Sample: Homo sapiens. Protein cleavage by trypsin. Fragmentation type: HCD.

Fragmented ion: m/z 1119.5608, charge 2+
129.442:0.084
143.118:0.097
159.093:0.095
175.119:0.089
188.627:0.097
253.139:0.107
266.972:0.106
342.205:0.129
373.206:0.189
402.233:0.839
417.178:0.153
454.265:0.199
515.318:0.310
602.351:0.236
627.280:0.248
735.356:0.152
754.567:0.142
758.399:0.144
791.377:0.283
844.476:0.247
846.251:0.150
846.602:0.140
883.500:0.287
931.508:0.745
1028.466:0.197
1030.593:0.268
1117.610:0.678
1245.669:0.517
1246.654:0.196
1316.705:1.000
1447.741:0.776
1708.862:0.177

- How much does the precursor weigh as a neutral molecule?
  The value is 2237.107 Da, the product of (m/z − 1.00728) and 2.

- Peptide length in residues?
  It contains 21 residues.

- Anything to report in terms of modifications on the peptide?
  None to report.

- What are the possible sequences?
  {"LLDGMNFMAQSVSELSLGPTK": "99%"}

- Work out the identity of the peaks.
  402.23 -> y4 | 515.32 -> y5 | 602.35 -> y6 | 844.48 -> y8 | 931.51 -> y9 | 1030.59 -> y10 | 1117.61 -> y11 | 1245.67 -> y12 | 1316.71 -> y13 | 1447.74 -> y14 | 1708.86 -> y16 | 342.21 -> b3 | 791.38 -> b7 | 627.28 -> b6-NH3 | 417.18 -> internal LDGM

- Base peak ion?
  The peak at m/z 1316.705 is assigned to y13, which represents the last 13 residues (AQSVSELSLGPTK), charge 1+.

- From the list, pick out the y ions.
  y4, y5, y6, y8, y9, y10, y11, y12, y13, y14 and y16.